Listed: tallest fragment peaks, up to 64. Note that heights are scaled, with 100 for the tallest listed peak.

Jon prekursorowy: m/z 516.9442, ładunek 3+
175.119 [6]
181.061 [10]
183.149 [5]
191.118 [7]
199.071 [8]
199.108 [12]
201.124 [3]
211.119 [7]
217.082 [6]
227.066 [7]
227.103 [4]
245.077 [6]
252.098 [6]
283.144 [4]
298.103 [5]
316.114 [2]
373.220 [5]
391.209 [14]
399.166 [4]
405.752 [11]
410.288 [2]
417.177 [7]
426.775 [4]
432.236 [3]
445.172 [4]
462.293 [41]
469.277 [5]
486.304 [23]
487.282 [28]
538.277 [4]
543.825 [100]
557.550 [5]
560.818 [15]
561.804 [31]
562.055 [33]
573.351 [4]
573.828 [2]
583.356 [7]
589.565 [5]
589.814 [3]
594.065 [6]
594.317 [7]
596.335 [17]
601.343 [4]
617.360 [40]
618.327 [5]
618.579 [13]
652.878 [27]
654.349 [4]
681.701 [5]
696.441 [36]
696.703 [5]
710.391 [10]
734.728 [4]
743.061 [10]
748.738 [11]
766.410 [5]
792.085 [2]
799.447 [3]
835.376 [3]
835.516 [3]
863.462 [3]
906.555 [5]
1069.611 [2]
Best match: EDAFYARPLPTRL - 0.99
Bonds covered: 8 of 12; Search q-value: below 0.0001; Species: Mus musculus; Precursor neutral mass: 1547.811 Da
Annotated peaks:
175.119 [6] n/a
181.061 [10] n/a
183.149 [5] n/a
191.118 [7] n/a
199.071 [8] n/a
199.108 [12] int PT
201.124 [3] n/a
211.119 [7] n/a
217.082 [6] a2+
227.066 [7] b2-H2O+
227.103 [4] n/a
245.077 [6] b2+
252.098 [6] n/a
283.144 [4] n/a
298.103 [5] b3-H2O+
316.114 [2] b3+
373.220 [5] n/a
391.209 [14] int YAR
399.166 [4] n/a
405.752 [11] n/a
410.288 [2] n/a
417.177 [7] n/a
426.775 [4] y7++
432.236 [3] n/a
445.172 [4] b4-H2O+
462.293 [41] y8++
469.277 [5] y4-NH3+
486.304 [23] y4+
487.282 [28] n/a
538.277 [4] int FYAR
543.825 [100] y9++
557.550 [5] n/a
560.818 [15] n/a
561.804 [31] n/a
562.055 [33] n/a
573.351 [4] n/a
573.828 [2] n/a
583.356 [7] n/a
589.565 [5] n/a
589.814 [3] n/a
594.065 [6] n/a
594.317 [7] n/a
596.335 [17] n/a
601.343 [4] n/a
617.360 [40] y10++
618.327 [5] n/a
618.579 [13] n/a
652.878 [27] y11++
654.349 [4] n/a
681.701 [5] n/a
696.441 [36] y6+
696.703 [5] n/a
710.391 [10] y12++
734.728 [4] n/a
743.061 [10] n/a
748.738 [11] n/a
766.410 [5] n/a
792.085 [2] n/a
799.447 [3] n/a
835.376 [3] b7-H2O+
835.516 [3] y7-NH3+
863.462 [3] n/a
906.555 [5] y8-NH3+
1069.611 [2] y9-NH3+

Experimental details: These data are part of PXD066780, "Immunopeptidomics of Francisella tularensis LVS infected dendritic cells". The peptides were not produced by a protease digestion step. MS/MS acquired on Q Exactive.